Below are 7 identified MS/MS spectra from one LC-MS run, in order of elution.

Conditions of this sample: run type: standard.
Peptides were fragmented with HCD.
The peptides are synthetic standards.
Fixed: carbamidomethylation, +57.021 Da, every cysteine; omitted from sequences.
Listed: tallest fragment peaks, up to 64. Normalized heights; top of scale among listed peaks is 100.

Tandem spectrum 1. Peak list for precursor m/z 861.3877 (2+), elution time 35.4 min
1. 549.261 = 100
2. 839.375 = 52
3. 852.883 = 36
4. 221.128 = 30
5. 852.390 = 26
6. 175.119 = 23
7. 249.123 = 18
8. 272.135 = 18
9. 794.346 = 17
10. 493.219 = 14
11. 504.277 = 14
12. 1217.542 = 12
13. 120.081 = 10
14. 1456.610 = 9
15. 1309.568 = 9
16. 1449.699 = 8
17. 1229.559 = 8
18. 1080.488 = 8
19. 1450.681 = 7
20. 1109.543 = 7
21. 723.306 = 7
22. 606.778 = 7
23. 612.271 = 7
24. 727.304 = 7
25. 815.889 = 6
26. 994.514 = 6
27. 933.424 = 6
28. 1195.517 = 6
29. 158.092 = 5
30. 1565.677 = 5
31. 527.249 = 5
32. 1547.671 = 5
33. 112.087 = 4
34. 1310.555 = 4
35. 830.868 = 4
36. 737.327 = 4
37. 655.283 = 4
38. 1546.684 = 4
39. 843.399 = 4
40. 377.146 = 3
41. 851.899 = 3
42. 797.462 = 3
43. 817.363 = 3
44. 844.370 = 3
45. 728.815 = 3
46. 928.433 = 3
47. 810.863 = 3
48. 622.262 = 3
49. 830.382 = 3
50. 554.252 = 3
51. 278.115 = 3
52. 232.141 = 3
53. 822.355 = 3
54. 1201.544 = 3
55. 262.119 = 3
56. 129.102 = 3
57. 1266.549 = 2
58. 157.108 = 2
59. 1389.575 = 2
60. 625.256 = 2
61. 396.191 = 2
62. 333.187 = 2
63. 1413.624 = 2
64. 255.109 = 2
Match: TFFNDFRATECTGR
ID confidence: 99%
Lower-ranked matches: none in contention
Modifications: only the fixed ones
Error: -1.1 ppm
Assigned peaks: y9++ = 549.261; precursor-NH3++ = 852.883; a2+ = 221.128; precursor-H2O++ = 852.390; y1+ = 175.119; b2+ = 249.123; y7+ = 794.346; y4+ = 493.219; immonium F = 120.081; y12-NH3+ = 1456.610; y11-NH3+ = 1309.568; b10+ = 1229.559; y9-NH3+ = 1080.488; y6+ = 723.306; y10++ = 606.778; y8-NH3+ = 933.424; y10-NH3+ = 1195.517; y1-NH3+ = 158.092; b13+ = 1547.671; immonium R-NH3 = 112.087; y12++ = 737.327; y11-NH3++ = 655.283; int(FND) = 377.146; y12-NH3++ = 728.815; b7+ = 928.433; y13++ = 810.863; y5+ = 622.262; y2+ = 232.141; int(FN) = 262.119; y1-H2O+ = 157.108; b11+ = 1389.575; b5+ = 625.256; b3+ = 396.191; y3+ = 333.187
Further peaks fit a co-eluting peptide: RDPQDDVYLDITDR/2 at m/z 860.91, with b2+ = 272.135; y4+ = 504.277; b5+ = 612.271; b6+ = 727.304; y8+ = 994.514; y9+ = 1109.543; b10+ = 1217.542

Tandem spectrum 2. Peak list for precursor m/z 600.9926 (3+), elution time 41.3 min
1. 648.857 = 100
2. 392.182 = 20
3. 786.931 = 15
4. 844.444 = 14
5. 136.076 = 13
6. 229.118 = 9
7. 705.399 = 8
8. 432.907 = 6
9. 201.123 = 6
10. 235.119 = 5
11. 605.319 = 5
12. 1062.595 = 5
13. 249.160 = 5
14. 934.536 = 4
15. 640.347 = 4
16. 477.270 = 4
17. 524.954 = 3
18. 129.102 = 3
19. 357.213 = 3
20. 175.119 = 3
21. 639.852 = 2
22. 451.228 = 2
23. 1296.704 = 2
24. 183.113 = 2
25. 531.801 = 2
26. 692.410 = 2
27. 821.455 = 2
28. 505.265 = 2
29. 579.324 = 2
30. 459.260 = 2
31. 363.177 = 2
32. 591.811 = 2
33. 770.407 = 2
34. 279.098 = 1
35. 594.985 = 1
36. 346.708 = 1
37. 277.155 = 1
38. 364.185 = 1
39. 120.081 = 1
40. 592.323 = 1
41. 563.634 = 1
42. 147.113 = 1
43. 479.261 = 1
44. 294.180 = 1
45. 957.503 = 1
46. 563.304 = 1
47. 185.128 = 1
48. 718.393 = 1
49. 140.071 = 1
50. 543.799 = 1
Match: LDYIPHQLELKFER
ID confidence: 99%
Lower-ranked matches: none in contention
Modifications: none
Error: -0.6 ppm
Assigned peaks: y10++ = 648.857; b3+ = 392.182; y12++ = 786.931; y13++ = 844.444; immonium Y = 136.076; b2+ = 229.118; y11++ = 705.399; a2+ = 201.123; int(PH) = 235.119; y8+ = 1062.595; int(YI-CO) = 249.160; y7+ = 934.536; y10-NH3++ = 640.347; a4+ = 477.270; y12+++ = 524.954; y1+ = 175.119; y10-H2O++ = 639.852; y3+ = 451.228; y10+ = 1296.704; y8++ = 531.801; y5+ = 692.410; y6+ = 821.455; b4+ = 505.265; y4+ = 579.324; y7-NH3++ = 459.260; int(PHQ) = 363.177; int(DY) = 279.098; precursor-H2O+++ = 594.985; y5++ = 346.708; int(YI) = 277.155; a3+ = 364.185; immonium F = 120.081; int(PHQLEL) = 718.393

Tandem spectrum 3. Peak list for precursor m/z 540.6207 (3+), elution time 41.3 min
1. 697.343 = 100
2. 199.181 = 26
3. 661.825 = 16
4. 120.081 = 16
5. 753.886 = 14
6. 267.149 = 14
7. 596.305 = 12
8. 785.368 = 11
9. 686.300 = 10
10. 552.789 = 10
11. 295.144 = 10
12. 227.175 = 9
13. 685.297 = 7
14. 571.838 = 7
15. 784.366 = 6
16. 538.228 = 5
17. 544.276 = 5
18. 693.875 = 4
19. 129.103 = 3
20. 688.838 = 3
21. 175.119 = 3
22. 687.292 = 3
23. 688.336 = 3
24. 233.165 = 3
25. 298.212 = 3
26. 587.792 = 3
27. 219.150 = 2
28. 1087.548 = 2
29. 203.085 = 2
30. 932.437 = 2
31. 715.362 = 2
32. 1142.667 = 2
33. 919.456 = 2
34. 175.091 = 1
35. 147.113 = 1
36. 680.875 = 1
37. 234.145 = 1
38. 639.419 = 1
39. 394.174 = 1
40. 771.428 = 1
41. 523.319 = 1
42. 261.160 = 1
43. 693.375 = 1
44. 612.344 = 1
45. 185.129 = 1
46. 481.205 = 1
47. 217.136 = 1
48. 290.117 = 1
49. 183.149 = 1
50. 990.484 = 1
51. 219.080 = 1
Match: IIAMSPAGFWQSRR
ID confidence: 90%
Lower-ranked matches: none in contention
Modifications: none
Error: +0.0 ppm
Assigned peaks: y12++ = 697.343; a2+ = 199.181; y11++ = 661.825; immonium F = 120.081; y13++ = 753.886; y10++ = 596.305; y9++ = 552.789; b2+ = 227.175; y9-NH3++ = 544.276; y12-H2O++ isotope = 688.838; y1+ = 175.119; y12-H2O++ = 688.336; b3+ = 298.212; y10-NH3++ = 587.792; y9-NH3+ = 1087.548; int(AM) = 203.085; y5-NH3+ = 715.362; y7-NH3+ = 919.456; int(AM-CO) = 175.091; int(IA) = 185.129; int(AMS) = 290.117; y8-NH3+ = 990.484; int(MS) = 219.080

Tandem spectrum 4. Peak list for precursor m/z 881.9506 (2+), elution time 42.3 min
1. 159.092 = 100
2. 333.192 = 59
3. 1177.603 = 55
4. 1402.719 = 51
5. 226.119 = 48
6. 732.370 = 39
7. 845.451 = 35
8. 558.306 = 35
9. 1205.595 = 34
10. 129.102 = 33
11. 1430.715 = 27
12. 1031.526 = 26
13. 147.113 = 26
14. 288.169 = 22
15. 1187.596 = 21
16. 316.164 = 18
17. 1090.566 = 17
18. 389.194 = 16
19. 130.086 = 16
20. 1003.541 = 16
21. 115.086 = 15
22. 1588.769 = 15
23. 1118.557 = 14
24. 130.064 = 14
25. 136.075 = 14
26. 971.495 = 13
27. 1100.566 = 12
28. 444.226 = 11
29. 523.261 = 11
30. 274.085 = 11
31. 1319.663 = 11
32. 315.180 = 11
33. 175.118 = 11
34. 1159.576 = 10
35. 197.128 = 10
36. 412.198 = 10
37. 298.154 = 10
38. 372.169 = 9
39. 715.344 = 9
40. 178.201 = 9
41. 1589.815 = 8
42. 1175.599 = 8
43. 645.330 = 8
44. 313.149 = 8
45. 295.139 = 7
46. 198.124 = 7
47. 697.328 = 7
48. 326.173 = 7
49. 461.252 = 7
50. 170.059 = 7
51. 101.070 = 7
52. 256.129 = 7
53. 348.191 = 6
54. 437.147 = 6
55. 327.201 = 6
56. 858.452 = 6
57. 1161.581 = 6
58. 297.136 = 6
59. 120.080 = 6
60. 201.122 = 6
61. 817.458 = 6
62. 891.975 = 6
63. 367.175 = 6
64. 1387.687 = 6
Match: MTRITELWSSPQWK
ID confidence: 99%
Lower-ranked matches: none in contention
Modifications: none
Error: -0.3 ppm
Assigned peaks: immonium W = 159.092; y2+ = 333.192; a10+ = 1177.603; a12+ = 1402.719; int(PQ) = 226.119; b6+ = 732.370; b7+ = 845.451; y4+ = 558.306; b10+ = 1205.595; y1-H2O+ = 129.102; b12+ = 1430.715; b8+ = 1031.526; y1+ = 147.113; b10-H2O+ = 1187.596; y2-NH3+ = 316.164; a9+ = 1090.566; b3+ = 389.194; y1-NH3+ = 130.086; a8+ = 1003.541; b9+ = 1118.557; b9-H2O+ = 1100.566; y3-NH3+ = 444.226; y2-H2O+ = 315.180; int(PQW) = 412.198; b3-NH3+ = 372.169; b6-NH3+ = 715.344; y5+ = 645.330; int(SPQ) = 313.149; int(SPQ-H2O) = 295.139; int(PQ-CO) = 198.124; y3+ = 461.252; immonium Q = 101.070; a7+ = 817.458

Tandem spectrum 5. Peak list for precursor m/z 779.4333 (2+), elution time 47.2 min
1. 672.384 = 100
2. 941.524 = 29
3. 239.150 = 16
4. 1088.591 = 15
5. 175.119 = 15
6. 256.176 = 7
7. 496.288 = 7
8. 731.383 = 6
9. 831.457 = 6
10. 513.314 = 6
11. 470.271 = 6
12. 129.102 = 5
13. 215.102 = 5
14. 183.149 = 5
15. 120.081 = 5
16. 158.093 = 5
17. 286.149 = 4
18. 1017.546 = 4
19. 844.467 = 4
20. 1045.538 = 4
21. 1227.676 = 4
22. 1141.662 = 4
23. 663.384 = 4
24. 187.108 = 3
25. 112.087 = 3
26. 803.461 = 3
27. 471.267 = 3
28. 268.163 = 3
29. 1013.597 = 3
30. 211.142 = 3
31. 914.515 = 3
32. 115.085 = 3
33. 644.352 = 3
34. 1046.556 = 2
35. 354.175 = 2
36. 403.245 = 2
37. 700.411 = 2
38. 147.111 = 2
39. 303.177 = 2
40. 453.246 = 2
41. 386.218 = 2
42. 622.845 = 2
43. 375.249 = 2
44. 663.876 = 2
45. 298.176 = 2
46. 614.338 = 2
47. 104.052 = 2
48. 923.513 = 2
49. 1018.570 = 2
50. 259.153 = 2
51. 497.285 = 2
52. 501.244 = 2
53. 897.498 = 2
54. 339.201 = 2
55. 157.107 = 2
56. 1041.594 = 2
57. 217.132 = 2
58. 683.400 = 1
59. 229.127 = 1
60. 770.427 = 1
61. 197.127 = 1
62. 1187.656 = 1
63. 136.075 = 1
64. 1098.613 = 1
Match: VDVRFPLSMPLGAR
ID confidence: 99%
Lower-ranked matches: none in contention
Modifications: none
Error: +1.5 ppm
Assigned peaks: y12++ = 672.384; y9+ = 941.524; y10+ = 1088.591; y1+ = 175.119; int(VR) = 256.176; y5-NH3+ = 496.288; y7+ = 731.383; y5+ = 513.314; b4+ = 470.271; b2+ = 215.102; int(PL-CO) = 183.149; immonium F = 120.081; y1-NH3+ = 158.093; y3-NH3+ = 286.149; y8+ = 844.467; b9+ = 1045.538; y11-NH3+ = 1227.676; y12-H2O++ = 663.384; a2+ = 187.108; immonium R-NH3 = 112.087; y9++ = 471.267; int(PLG) = 268.163; int(PL) = 211.142; b8+ = 914.515; y6+ = 644.352; int(VRF) = 403.245; y3+ = 303.177; b4-NH3+ = 453.246; y11++ = 622.845; y12-NH3++ = 663.876; int(PLS) = 298.176; y11-NH3++ = 614.338; immonium M = 104.052; y9-H2O+ = 923.513; int(PLGA) = 339.201; y1-H2O+ = 157.107; y2-NH3+ = 229.127; precursor-H2O++ = 770.427

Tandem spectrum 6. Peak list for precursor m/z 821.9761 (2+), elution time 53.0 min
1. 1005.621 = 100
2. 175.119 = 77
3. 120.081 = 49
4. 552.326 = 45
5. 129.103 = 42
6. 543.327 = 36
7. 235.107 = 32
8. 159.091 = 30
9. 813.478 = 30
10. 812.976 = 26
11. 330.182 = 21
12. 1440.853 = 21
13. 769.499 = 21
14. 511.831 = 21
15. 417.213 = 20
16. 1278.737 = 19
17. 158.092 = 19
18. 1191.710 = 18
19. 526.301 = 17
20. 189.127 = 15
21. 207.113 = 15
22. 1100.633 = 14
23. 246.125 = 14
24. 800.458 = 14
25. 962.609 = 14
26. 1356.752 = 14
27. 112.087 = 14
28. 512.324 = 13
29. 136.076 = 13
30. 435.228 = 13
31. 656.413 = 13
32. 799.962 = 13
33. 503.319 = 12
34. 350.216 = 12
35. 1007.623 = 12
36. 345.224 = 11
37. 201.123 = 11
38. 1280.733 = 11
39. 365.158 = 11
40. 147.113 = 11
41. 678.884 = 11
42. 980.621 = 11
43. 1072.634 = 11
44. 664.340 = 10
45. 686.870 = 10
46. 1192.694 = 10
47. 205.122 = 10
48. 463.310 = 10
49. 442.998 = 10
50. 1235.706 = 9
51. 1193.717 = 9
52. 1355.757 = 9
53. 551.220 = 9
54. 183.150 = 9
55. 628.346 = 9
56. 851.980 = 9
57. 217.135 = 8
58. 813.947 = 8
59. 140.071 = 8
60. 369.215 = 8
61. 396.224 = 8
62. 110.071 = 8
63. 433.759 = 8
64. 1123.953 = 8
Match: FSLSWPRLLPTGIR
ID confidence: 99%
Lower-ranked matches: none in contention
Modifications: none
Error: +1.3 ppm
Assigned peaks: y9-NH3+ = 1005.621; y1+ = 175.119; immonium F = 120.081; y5+ = 543.327; b2+ = 235.107; immonium W = 159.091; precursor-NH3++ = 813.478; precursor-H2O++ = 812.976; b3-H2O+ = 330.182; y7+ = 769.499; y9++ = 511.831; b4-H2O+ = 417.213; y11-NH3+ = 1278.737; y1-NH3+ = 158.092; y10-NH3+ = 1191.710; y5-NH3+ = 526.301; a2+ = 207.113; b9+ = 1100.633; b12+ isotope = 1356.752; immonium R-NH3 = 112.087; b4+ = 435.228; y6+ = 656.413; y9-NH3++ = 503.319; y3+ = 345.224; int(SL) = 201.123; b11-H2O+ = 1280.733; a9+ = 1072.634; y8++ = 463.310; b12+ = 1355.757; int(LPTG) = 369.215

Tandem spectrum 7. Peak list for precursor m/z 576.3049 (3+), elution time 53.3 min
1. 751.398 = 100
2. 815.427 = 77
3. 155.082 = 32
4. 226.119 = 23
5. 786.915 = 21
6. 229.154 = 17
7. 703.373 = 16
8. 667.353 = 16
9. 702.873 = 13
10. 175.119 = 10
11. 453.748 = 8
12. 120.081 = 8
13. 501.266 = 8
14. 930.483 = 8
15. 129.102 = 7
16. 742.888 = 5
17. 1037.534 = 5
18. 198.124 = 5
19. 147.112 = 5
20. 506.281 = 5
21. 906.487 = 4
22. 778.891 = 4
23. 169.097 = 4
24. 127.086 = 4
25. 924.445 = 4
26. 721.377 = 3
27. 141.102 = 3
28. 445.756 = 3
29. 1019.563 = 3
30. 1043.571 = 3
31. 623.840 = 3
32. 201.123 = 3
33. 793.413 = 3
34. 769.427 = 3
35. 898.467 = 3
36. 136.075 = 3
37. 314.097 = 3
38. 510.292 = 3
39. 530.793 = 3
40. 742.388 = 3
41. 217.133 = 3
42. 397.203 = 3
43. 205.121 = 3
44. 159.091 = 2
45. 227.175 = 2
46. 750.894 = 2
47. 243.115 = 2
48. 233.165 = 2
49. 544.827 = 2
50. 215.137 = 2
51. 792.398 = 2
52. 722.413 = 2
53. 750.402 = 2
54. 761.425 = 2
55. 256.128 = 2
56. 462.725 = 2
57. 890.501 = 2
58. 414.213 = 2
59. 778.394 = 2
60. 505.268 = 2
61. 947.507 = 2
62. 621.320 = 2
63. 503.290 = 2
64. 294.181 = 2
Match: PGAPASWIWWRMLR
ID confidence: 99%
Lower-ranked matches: none in contention
Modifications: none
Error: +0.2 ppm
Assigned peaks: y11++ = 751.398; y13++ = 815.427; b2+ = 155.082; b3+ = 226.119; y12++ = 786.915; y10++ isotope = 703.373; y9++ = 667.353; y10++ = 702.873; y1+ = 175.119; y11+++ = 501.266; y6-NH3+ = 930.483; y11-NH3++ = 742.888; a3+ = 198.124; int(AP) = 169.097; a2+ = 127.086; int(AP-CO) = 141.102; y8++ = 623.840; y7++ = 530.793; y11-H2O++ = 742.388; immonium W = 159.091; y5+ = 761.425; int(PAS) = 256.128; y6+ = 947.507